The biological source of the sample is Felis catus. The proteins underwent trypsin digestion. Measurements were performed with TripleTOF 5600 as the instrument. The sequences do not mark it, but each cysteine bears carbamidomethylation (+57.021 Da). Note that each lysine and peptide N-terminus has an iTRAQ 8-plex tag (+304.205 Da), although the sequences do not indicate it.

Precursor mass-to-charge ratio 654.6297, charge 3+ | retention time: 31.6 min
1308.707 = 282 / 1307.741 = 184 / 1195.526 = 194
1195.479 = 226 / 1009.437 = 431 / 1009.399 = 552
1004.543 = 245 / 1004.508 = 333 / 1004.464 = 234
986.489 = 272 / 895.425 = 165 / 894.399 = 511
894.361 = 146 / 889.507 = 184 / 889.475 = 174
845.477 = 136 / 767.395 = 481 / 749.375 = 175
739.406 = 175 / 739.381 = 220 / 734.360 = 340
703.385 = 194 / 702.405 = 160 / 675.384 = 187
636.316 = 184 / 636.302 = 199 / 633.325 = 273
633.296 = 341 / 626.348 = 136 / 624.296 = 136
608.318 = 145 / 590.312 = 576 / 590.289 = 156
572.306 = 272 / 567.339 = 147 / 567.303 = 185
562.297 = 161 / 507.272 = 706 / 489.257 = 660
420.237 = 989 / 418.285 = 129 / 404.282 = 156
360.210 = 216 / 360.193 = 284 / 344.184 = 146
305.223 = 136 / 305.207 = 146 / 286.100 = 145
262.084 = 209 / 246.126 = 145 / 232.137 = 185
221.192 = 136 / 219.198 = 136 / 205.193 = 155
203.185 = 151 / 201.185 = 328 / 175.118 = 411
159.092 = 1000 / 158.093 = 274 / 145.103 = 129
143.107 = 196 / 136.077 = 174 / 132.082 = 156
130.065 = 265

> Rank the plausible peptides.
DSM[Oxidation]IWDCTCIGAGR [confident]

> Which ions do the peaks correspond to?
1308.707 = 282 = ? / 1307.741 = 184 = ? / 1195.526 = 194 = ?
1195.479 = 226 = y10+ / 1009.437 = 431 = y9+ / 1009.399 = 552 = ?
1004.543 = 245 = ? / 1004.508 = 333 = ? / 1004.464 = 234 = ?
986.489 = 272 = ? / 895.425 = 165 = ? / 894.399 = 511 = y8+
894.361 = 146 = ? / 889.507 = 184 = ? / 889.475 = 174 = b5-CH4SO+
845.477 = 136 = ? / 767.395 = 481 = b4+ / 749.375 = 175 = b4-H2O+
739.406 = 175 = ? / 739.381 = 220 = ? / 734.360 = 340 = y7+
703.385 = 194 = ? / 702.405 = 160 = ? / 675.384 = 187 = ?
636.316 = 184 = ? / 636.302 = 199 = b3-H2O+ / 633.325 = 273 = y6+
633.296 = 341 = prec-CH4SO+++ / 626.348 = 136 = ? / 624.296 = 136 = ?
608.318 = 145 = ? / 590.312 = 576 = b3-CH4SO+ / 590.289 = 156 = ?
572.306 = 272 = ? / 567.339 = 147 = ? / 567.303 = 185 = ?
562.297 = 161 = ? / 507.272 = 706 = b2+ / 489.257 = 660 = b2-H2O+
420.237 = 989 = b1+ / 418.285 = 129 = ? / 404.282 = 156 = ?
360.210 = 216 = ? / 360.193 = 284 = y4+ / 344.184 = 146 = ?
305.223 = 136 = ? / 305.207 = 146 = ? / 286.100 = 145 = ?
262.084 = 209 = CT internal / 246.126 = 145 = ? / 232.137 = 185 = y2+
221.192 = 136 = ? / 219.198 = 136 = ? / 205.193 = 155 = ?
203.185 = 151 = ? / 201.185 = 328 = ? / 175.118 = 411 = y1+
159.092 = 1000 = imm(W) / 158.093 = 274 = y1-NH3+ / 145.103 = 129 = ?
143.107 = 196 = ? / 136.077 = 174 = ? / 132.082 = 156 = ?
130.065 = 265 = ?